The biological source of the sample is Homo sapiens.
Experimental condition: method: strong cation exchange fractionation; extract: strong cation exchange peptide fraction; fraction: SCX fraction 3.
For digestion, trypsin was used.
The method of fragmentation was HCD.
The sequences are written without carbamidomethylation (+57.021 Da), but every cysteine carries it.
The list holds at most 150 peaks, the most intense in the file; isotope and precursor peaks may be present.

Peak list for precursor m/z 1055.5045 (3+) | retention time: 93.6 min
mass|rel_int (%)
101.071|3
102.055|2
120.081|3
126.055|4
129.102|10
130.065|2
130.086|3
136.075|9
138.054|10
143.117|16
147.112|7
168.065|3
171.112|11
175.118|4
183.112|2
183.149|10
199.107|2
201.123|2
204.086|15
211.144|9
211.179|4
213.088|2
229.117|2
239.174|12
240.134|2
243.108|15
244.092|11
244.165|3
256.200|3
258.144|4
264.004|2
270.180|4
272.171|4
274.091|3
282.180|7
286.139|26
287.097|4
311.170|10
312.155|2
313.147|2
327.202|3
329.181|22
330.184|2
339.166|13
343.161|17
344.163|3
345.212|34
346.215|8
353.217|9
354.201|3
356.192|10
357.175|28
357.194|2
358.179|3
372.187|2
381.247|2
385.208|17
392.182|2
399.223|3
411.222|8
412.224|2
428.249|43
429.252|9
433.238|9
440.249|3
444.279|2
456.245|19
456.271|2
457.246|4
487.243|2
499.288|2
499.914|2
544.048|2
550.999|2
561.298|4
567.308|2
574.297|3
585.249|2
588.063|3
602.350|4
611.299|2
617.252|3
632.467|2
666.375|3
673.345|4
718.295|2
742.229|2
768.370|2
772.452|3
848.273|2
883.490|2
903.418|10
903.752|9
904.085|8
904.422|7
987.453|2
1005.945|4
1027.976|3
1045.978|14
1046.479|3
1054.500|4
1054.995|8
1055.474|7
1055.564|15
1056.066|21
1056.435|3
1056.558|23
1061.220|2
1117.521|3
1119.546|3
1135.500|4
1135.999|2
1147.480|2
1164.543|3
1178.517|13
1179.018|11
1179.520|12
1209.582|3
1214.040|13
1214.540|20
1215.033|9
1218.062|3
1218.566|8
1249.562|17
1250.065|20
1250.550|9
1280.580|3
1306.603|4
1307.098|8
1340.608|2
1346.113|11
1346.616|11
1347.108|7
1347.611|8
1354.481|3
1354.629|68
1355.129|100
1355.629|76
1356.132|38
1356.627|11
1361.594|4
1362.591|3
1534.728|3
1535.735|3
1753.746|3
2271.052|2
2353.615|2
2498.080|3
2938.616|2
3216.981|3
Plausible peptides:
1. VADGLPLAASMQEDEQSGRDLQQYQSQAK as its M+1 isotope (90%)
Elemental formula: C131H211N39O50S
Calculated monoisotopic mass: 3162.4888 Da
Share of listed intensity explained: 57%
Protein match: Vesicle-trafficking protein SEC22b (SEC22B, O75396)
Protein positions: 10-38
Protein's organism: Homo sapiens
Order not fixed by the main ion series: V1-A2, P6-L7, S10-Y24, S26-A28
Peak identities:
  1355.129 y24^2 iso1
  1355.629 y24^2 iso2
  1354.629 y24^2
  428.249 a5
  1356.132 y24^2 iso3
  357.175 internal DLQ
  286.139 b3
  329.181 y3-NH3
  1214.540 y21^2 iso1
  1250.065 y22^2 iso1
  456.245 b5
  1249.562 y22^2
  343.161 b4
  143.117 a2
  1214.040 y21^2
  1178.517 y20^2
  1179.520 y20^2 iso2
  1346.616 y24-NH3^2 iso1
  1179.018 y20^2 iso1
  244.092 internal ADG
  171.112 b2
  1346.113 y24-NH3^2
  129.102 y1-H2O
  136.075 imm. Y
  433.238 y4
  429.252 a5 iso1
  1215.033 y21^2 iso2
  353.217 internal PLAA
  1347.611 y24-NH3^2 iso3
  282.180 internal PLA
  147.112 y1
  1347.108 y24-NH3^2 iso2
  457.246 b5 iso1
  258.144 a3
  561.298 y5
  130.086 y1-NH3
  101.071 imm. Q
  344.163 b4 iso1
  358.179 internal DLQ iso1
  440.249 internal PLAAS
  666.375 b7
  381.247 internal GLPL
  330.184 y3-NH3 iso1
  201.123 y2-NH3
  102.055 imm. E